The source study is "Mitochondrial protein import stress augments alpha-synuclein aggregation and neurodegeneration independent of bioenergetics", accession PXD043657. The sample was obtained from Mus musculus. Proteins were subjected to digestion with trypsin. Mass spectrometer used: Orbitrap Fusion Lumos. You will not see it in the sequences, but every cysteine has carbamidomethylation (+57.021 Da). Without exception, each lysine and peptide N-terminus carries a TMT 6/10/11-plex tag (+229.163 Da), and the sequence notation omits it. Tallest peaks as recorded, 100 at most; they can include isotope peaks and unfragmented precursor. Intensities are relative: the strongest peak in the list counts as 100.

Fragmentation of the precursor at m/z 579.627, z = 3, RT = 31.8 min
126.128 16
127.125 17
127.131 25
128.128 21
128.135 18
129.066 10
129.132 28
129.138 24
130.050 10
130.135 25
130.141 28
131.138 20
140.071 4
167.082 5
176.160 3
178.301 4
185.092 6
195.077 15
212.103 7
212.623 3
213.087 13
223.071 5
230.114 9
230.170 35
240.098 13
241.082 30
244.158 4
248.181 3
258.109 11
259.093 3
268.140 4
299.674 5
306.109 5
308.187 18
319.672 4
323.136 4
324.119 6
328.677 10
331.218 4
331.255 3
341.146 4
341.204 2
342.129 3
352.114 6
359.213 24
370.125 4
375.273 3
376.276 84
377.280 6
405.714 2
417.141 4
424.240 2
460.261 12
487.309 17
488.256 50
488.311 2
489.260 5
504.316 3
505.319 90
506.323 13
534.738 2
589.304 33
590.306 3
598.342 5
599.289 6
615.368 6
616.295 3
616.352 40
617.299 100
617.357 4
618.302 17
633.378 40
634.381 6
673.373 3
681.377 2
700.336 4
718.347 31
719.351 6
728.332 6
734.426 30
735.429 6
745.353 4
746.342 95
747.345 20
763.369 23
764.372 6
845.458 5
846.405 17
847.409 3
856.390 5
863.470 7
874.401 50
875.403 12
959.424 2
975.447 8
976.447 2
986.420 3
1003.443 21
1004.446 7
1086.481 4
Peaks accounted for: 376.28 y1 +K, 505.32 y2 +E, 633.38 y3 +Q, 734.43 y4 +T, 863.47 y5 +E, 359.21 b1 +E, 488.26 b2 +E, 617.30 b3 +E, 746.34 b4 +E, 874.40 b5 +Q, 1003.44 b6 +E, 487.31 y2-H2O, 244.16 y2-H2O^2+, 615.37 y3-H2O, 616.35 y3-NH3, 308.19 y3-H2O^2+, 845.46 y5-H2O, 599.29 b3-H2O, 728.33 b4-H2O, 856.39 b5-H2O, 986.42 b6-NH3, 1086.48 b7-H2O, 331.22 a1, 460.26 a2, 589.30 a3, 718.35 a4, 846.41 a5, 975.45 a6, 212.10 int. TQ-H2O, 230.11 int. TQ, 240.10 int. EQ-H2O, 241.08 int. EE-H2O, 258.11 int. EQ, 259.09 int. EE, 230.17 intact tag, 126.13 tag reporter, 127.13 tag reporter, 127.13 tag reporter, 128.13 tag reporter, 128.14 tag reporter, 129.13 tag reporter, 129.14 tag reporter, 130.14 tag reporter, 130.14 tag reporter, 131.14 tag reporter, 377.28 y1 isotope, 488.31 y2-H2O isotope, 489.26 b2 isotope, 506.32 y2 isotope, 590.31 a3 isotope, 617.36 y3-NH3 isotope, 618.30 b3 isotope, 634.38 y3 isotope, 719.35 a4 isotope, 735.43 y4 isotope, 747.35 b4 isotope, 847.41 a5 isotope, 875.40 b5 isotope, 976.45 a6 isotope, 1004.45 b6 isotope
Assignment: EEEEQETQEK (prob. 99%)
Mods: only the fixed ones
Formula: C66[13C]8H119N15[15N]2O30
Monoisotopic mass: 1735.8518 Da
Bond coverage: 9 of 9
Protein: Neurofilament medium polypeptide (Nefm, P08553)
Location: 742-751
Precursor neutral mass: 1735.859 Da
Order not shown by the fragments: none